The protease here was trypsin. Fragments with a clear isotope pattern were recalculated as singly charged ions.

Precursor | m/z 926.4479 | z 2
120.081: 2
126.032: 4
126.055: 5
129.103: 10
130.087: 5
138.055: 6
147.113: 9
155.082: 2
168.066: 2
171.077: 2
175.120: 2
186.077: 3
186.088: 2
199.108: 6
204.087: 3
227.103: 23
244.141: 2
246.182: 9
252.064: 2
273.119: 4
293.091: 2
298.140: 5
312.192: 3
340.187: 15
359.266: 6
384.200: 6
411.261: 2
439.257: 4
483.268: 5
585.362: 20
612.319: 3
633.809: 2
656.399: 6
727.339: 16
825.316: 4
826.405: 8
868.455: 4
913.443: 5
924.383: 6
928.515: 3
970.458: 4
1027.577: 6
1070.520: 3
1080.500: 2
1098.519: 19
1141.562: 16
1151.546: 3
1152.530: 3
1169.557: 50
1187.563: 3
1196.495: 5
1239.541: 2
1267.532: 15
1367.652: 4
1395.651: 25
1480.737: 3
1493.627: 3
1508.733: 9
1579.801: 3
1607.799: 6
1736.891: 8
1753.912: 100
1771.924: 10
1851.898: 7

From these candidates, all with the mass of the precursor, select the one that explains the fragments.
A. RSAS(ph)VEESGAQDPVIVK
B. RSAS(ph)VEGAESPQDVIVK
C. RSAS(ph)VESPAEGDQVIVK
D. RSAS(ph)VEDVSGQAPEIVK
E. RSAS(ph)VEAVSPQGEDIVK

D, namely RSAS(ph)VEDVSGQAPEIVK. How many b and y ions match? 5 for A, 5 for B, 5 for C, 13 for D and 5 for E.

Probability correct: 95%
What each peak is: y1-H2O (129.103); y1-NH3 (130.087); y1 (147.113); GQ internal (186.088); PE-CO internal (199.108); PE internal (227.103); b2 (244.141); y2 (246.182); SGQ internal (273.119); APE internal (298.140); PEI internal (340.187); y3 (359.266); b4-H3PO4 (384.200); PEIV internal (439.257); b5-H3PO4 (483.268); y5 (585.362); b13-H3PO4^2 (633.809); y6 (656.399); b7-H3PO4 (727.339); b7 (825.316); b8-H3PO4 (826.405); b9-H3PO4 (913.443); b8 (924.383); y9 (928.515); b10-H3PO4 (970.458); y10 (1027.577); b11-H3PO4 (1098.519); b12-H3PO4 (1169.557); b11 (1196.495); a12 (1239.541); b12 (1267.532); b14-H3PO4 (1395.651); b14 (1493.627); b15-H3PO4 (1508.733); b16-H3PO4 (1607.799); parent (1851.898)